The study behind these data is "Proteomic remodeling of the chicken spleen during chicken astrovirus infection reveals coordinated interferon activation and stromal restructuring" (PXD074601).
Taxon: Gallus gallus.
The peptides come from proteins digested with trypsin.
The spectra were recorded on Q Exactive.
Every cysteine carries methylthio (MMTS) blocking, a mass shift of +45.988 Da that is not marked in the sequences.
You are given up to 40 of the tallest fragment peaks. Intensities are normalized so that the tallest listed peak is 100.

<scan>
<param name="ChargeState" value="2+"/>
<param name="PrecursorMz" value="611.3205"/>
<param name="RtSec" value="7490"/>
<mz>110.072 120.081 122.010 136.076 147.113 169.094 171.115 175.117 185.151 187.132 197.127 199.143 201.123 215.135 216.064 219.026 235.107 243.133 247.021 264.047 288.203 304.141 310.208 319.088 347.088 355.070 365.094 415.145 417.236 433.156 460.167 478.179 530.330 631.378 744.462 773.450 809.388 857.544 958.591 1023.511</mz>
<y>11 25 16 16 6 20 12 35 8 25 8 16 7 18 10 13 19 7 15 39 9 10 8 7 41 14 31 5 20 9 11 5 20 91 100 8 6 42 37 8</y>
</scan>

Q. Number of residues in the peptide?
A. The peptide is 10 residues long.

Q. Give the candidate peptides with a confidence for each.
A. CNTLITLIER, probability 0.99

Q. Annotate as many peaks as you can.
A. 175.12 is y1, 530.33 is y4, 631.38 is y5, 744.46 is y6, 857.54 is y7, 958.59 is y8, 264.05 is b2, 365.09 is b3, 478.18 is b4, 247.02 is b2-NH3, 347.09 is b3-H2O, 460.17 is b4-H2O, 122.01 is a1, 243.13 is internal IE

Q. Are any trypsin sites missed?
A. No, none.

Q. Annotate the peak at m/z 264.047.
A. m/z 264.047 is identified as b2, representing the first 2 residues (CN), charge 1+.

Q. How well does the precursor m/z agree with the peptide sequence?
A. The m/z calculates to 611.3201, so the error is +0.6 ppm.

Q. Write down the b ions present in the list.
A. b2, b3 and b4.